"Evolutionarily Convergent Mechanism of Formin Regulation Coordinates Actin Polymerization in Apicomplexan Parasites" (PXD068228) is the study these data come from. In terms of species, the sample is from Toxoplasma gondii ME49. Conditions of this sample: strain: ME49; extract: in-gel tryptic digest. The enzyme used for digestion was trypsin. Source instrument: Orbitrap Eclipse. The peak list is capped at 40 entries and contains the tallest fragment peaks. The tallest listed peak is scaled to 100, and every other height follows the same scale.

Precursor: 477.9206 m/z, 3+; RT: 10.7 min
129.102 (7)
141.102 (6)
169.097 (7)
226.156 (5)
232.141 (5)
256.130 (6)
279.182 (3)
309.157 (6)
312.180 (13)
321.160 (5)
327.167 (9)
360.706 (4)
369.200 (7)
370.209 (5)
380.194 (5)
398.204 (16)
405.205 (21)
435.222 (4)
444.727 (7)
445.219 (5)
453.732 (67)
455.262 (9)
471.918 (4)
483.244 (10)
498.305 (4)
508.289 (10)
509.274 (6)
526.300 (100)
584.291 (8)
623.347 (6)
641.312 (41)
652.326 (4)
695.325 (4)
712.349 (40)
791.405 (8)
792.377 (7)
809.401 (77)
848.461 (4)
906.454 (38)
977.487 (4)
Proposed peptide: KPASAAPPAGTNHGR
Estimated confidence: 99%
Other contenders: -
Formula: C60H98N22O19 | Monoisotopic mass: 1430.7379 Da | Error: +1.5 ppm | Share of listed intensity explained: 95% | Protein match: ATP synthase subunit beta (ATPB, A0A125YYY5) | Protein positions: 69-83 | Protein's organism: Toxoplasma gondii
Fragment annotation: y2 (232.14); y3 (369.20); y4 (483.24); y5 (584.29); y6 (641.31); y6++ (321.16); y7 (712.35); y8 (809.40); y8++ (405.21); y9 (906.45); y9++ (453.73); y10 (977.49); y14++ (652.33); y14+++ (435.22); b2 (226.16); b5 (455.26); b6 (526.30); b7 (623.35); b7++ (312.18); b8++ (360.71); b10 (848.46); y7-NH3 (695.33); y8-NH3 (792.38); y9-H2O++ (444.73); y9-NH3++ (445.22); b3-H2O (279.18); b6-H2O (508.29); b6-NH3 (509.27); a6 (498.31); precursor-H2O+++ (471.92); internal-PA-CO (141.10); internal-PA (169.10); internal-PAS (256.13); internal-PASA (327.17); internal-PASAA (398.20)